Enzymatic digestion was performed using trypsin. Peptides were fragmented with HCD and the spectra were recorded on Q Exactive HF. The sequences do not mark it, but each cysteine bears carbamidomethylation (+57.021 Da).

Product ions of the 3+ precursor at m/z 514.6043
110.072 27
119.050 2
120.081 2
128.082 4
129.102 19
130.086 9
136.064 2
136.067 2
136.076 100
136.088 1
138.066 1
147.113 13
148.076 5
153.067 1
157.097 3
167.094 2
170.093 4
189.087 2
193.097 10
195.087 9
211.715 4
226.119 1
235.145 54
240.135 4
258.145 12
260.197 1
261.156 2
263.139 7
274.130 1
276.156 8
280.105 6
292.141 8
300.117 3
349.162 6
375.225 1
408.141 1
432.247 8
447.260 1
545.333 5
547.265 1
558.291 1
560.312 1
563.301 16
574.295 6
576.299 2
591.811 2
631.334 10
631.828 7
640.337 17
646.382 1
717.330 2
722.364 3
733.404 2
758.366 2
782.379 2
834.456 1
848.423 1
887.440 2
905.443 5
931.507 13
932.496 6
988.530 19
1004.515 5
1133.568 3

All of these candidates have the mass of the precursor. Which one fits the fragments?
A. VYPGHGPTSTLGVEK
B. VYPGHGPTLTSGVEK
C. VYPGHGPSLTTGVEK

Best fit: A

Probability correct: 99%
Matched peaks: 147.113 (y_1) | 276.156 (y_2) | 375.225 (y_3) | 432.247 (y_4) | 545.333 (y_5) | 646.382 (y_6) | 733.404 (y_7) | 834.456 (y_8) | 931.507 (y_9) | 988.530 (y_10) | 563.301 (y_11^2) | 591.811 (y_12^2) | 640.337 (y_13^2) | 263.139 (b_2) | 129.102 (y_1-18) | 130.086 (y_1-17) | 258.145 (y_2-18) | 631.334 (y_13-18^2) | 631.828 (y_13-17^2) | 235.145 (a_2) | 157.097 (int(GV)) | 167.094 (int(GH-28)) | 189.087 (int(TS)) | 195.087 (int(GH)) | 292.141 (int(PGH)) | 349.162 (int(PGHG)) | 547.265 (int(PGHGPT)) | 110.072 (imm. H) | 136.076 (imm. Y)